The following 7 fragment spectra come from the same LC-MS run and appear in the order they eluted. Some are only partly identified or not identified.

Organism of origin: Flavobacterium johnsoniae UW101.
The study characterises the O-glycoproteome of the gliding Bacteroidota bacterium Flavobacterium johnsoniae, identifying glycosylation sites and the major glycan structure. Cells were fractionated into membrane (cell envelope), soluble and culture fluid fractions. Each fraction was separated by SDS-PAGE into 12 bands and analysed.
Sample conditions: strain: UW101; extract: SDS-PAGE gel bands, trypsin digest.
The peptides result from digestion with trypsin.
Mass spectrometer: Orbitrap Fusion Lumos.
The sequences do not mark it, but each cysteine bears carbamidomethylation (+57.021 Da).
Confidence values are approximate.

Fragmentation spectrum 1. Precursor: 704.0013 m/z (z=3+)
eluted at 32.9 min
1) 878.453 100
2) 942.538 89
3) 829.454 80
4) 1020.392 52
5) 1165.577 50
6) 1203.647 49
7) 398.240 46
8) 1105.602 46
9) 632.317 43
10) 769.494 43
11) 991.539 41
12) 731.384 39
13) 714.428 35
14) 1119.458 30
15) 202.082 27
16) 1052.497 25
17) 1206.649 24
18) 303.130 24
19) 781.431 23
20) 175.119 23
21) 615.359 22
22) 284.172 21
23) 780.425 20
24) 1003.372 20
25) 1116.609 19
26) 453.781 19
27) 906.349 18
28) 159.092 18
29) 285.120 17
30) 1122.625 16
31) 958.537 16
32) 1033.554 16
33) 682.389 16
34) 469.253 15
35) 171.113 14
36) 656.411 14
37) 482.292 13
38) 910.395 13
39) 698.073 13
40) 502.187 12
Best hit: (+26)-NYKDEDDNVIFVYNAHK, 75%; else something unlisted, 25%
Fragment matches: 284.172: y2; 469.253: y4; 502.187: b8-NH3²⁺; 632.317: y5; 731.384: y6; 878.453: y7; 906.349: b7; 991.539: y8; 1003.372: b8-NH3; 1020.392: b8; 1119.458: b9

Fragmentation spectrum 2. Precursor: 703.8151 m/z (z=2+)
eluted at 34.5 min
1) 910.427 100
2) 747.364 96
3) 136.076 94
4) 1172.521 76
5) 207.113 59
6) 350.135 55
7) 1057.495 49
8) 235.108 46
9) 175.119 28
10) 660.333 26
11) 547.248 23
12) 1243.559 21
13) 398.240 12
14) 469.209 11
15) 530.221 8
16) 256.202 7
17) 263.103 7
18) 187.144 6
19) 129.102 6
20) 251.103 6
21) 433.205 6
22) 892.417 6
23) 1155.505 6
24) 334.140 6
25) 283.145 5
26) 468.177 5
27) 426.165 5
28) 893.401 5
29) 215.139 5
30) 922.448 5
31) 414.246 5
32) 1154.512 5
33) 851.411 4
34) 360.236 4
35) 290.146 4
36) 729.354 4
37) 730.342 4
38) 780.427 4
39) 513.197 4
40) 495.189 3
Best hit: YADFYSINE(me)DR, 90%
Backbone bonds with an ion: 10 of 10
Fragment matches: 136.076: imm(Y); 175.119: y1; 207.113: a2; 235.108: b2; 251.103: int YS; 263.103: int DF; 290.146: y2; 334.140: int ADF; 350.135: b3; 426.165: int DFY; 433.205: y3; 513.197: int DFYS; 530.221: y4-NH3; 547.248: y4; 660.333: y5; 729.354: y6-H2O; 730.342: y6-NH3; 747.364: y6; 892.417: y7-H2O; 893.401: y7-NH3; 910.427: y7; 1057.495: y8; 1154.512: y9-H2O; 1155.505: y9-NH3; 1172.521: y9; 1243.559: y10

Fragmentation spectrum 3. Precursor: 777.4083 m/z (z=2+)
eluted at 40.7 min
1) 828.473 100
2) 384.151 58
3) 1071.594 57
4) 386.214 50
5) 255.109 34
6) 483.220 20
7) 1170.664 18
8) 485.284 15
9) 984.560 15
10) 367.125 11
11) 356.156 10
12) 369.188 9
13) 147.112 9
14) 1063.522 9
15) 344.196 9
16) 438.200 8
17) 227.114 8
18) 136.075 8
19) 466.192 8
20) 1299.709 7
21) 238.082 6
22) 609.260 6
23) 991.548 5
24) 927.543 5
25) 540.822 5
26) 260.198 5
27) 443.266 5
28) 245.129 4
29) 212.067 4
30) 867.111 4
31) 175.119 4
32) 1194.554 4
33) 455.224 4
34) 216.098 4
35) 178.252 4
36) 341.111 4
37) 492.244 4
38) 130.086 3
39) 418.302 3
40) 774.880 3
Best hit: (+26)-NNEVSGVPFVVPGGR, 85%; else something unlisted, 15%
Backbone bonds with an ion: 9 of 14
Fragment matches: 175.119: y1; 227.114: a2; 238.082: b2-NH3; 245.129: int PF; 255.109: b2; 344.196: int VPF; 356.156: a3; 367.125: b3-NH3; 369.188: y4-NH3; 384.151: b3; 386.214: y4; 443.266: int VPFV; 455.224: a4; 466.192: b4-NH3; 483.220: b4; 485.284: y5; 609.260: b6-H2O; 828.473: y8; 927.543: y9; 984.560: y10; 1071.594: y11; 1170.664: y12; 1299.709: y13

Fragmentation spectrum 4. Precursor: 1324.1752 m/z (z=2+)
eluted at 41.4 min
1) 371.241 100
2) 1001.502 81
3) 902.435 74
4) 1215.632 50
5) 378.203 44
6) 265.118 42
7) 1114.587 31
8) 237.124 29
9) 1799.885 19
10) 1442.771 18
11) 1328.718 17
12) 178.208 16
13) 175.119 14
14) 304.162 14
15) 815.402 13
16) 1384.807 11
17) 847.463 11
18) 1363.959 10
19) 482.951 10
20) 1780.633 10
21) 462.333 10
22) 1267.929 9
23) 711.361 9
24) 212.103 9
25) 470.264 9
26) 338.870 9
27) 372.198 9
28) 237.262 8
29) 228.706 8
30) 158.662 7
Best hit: TYIIENLDNQNLTIVSNNTDPVR as its M+1 isotope, 99%
Backbone bonds with an ion: 12 of 22
Fragment matches: 175.119: y1; 237.124: a2; 265.118: b2; 371.241: y3; 378.203: b3; 470.264: int IIEN; 815.402: y7; 847.463: b7; 902.435: y8; 1001.502: y9; 1114.587: y10; 1215.632: y11; 1328.718: y12; 1442.771: y13; 1799.885: y16

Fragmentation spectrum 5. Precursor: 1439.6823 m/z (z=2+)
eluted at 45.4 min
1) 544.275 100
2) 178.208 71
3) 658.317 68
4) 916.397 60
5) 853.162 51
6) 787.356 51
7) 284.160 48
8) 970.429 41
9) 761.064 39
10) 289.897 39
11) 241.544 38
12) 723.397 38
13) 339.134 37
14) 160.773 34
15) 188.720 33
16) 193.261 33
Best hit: EVVSPVSQAVGEM(ox)LENYLEENPNDAK as its M+1 isotope, 55%; else something unlisted, 45%
Fragment matches: 284.160: int VSP; 544.275: y5; 658.317: y6; 787.356: y7; 916.397: y8

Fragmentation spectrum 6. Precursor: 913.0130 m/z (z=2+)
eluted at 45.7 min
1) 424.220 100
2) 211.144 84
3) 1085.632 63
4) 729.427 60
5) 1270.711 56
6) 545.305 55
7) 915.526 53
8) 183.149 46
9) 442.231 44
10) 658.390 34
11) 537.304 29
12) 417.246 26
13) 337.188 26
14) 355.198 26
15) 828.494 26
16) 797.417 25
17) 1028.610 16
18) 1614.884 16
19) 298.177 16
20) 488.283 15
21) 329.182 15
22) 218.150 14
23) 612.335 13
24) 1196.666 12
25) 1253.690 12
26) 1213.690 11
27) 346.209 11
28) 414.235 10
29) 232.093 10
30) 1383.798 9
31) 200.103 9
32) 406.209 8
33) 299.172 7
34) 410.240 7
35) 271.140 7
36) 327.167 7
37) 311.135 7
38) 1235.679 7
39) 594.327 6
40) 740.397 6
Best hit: (+26)-IASGSLGQGLSVALGAAQAK, 90%
Backbone bonds with an ion: 17 of 19
Fragment matches: 183.149: a2; 200.103: int AQ; 211.144: b2; 218.150: y2; 232.093: int SGS; 271.140: int AAQ; 298.177: b3; 299.172: int LGQ; 329.182: y3-NH3; 337.188: b4-H2O; 346.209: y3; 355.198: b4; 414.235: a5; 417.246: y4; 424.220: b5-H2O; 442.231: b5; 488.283: y5; 537.304: b6-H2O; 545.305: y6; 594.327: b7-H2O; 612.335: b7; 658.390: y7; 729.427: y8; 740.397: b8; 797.417: b9; 828.494: y9; 915.526: y10; 1028.610: y11; 1085.632: y12; 1196.666: y13-NH3; 1213.690: y13; 1253.690: y14-NH3; 1270.711: y14; 1383.798: y15; 1614.884: y18

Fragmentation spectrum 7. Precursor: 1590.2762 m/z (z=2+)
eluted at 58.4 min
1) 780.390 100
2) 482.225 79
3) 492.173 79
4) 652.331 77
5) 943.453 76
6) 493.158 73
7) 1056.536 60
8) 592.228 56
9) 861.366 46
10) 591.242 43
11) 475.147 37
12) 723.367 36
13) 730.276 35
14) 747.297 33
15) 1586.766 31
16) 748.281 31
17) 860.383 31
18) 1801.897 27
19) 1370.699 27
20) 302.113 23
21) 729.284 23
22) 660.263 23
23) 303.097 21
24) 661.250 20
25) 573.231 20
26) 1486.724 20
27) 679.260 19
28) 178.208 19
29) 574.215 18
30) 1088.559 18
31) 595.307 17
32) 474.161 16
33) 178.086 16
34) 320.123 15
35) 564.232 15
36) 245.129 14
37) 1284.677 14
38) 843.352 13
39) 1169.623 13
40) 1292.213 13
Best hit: (ac)-YNGDVSSLASPFVTLTDSNILYGAGIGYDK, 25%; else something unlisted, 75%
Fragment matches: 178.086: a1; 245.129: int PF; 302.113: b2-H2O; 303.097: b2-NH3; 320.123: b2; 474.161: b4-H2O; 475.147: b4-NH3; 482.225: y4; 492.173: b4; 573.231: b5-H2O; 574.215: b5-NH3; 591.242: b5; 595.307: y5; 652.331: y6; 660.263: b6-H2O; 661.250: b6-NH3; 723.367: y7; 747.297: b7-H2O; 748.281: b7-NH3; 780.390: y8; 860.383: b8-H2O; 861.366: b8-NH3; 943.453: y9; 1056.536: y10; 1169.623: y11; 1370.699: y13; 1586.766: y15